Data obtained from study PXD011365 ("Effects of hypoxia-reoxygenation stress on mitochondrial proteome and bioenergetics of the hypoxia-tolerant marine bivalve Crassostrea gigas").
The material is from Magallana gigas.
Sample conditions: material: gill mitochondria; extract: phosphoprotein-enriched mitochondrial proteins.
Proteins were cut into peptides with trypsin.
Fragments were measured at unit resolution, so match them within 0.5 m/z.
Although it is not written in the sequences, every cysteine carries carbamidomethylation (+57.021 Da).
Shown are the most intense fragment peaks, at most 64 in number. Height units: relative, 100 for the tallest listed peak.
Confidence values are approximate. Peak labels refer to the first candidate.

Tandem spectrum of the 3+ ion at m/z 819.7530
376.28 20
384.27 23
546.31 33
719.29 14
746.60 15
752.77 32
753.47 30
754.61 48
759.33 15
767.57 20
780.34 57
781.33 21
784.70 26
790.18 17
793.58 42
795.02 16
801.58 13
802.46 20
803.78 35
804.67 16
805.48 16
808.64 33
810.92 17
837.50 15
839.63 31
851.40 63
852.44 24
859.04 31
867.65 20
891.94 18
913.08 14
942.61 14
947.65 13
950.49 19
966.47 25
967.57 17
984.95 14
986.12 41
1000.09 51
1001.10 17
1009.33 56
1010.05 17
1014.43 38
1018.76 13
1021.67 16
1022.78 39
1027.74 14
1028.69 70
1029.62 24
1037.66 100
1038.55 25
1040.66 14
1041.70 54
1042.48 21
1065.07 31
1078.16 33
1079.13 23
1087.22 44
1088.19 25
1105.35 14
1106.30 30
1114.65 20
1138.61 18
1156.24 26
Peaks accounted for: y19 2+ (1037.66); y8 (851.40); y7 (780.34); y18 2+ (1009.33); b20 2+ (1041.70); b14 2+ (754.61); y20 2+ (1087.22); b15 2+ (803.78); y5 (546.31); b16 2+ (839.63); b22 2+ (1156.24); b9 (966.47); y8 isotope (852.44); b4 (384.27); y7 isotope (781.33); y16 2+ (867.65); y3 (376.28); y9 (950.49); y15 2+ (810.92); b9 isotope (967.57); y10 (1021.67); b15-H2O 2+ (795.02); y14 2+ (746.60); b8 (837.50); b19 2+ (984.95); b18-H2O 2+ (947.65)
Likeliest peptide: ANVVGPWIENQLDAVASM[Oxidation]GIQTK 99%
Molecular formula: C107H173N29O35S | Calculated mass: 2456.2370 Da | Share of listed intensity explained: 47% | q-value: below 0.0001 | Protein's organism: Magallana gigas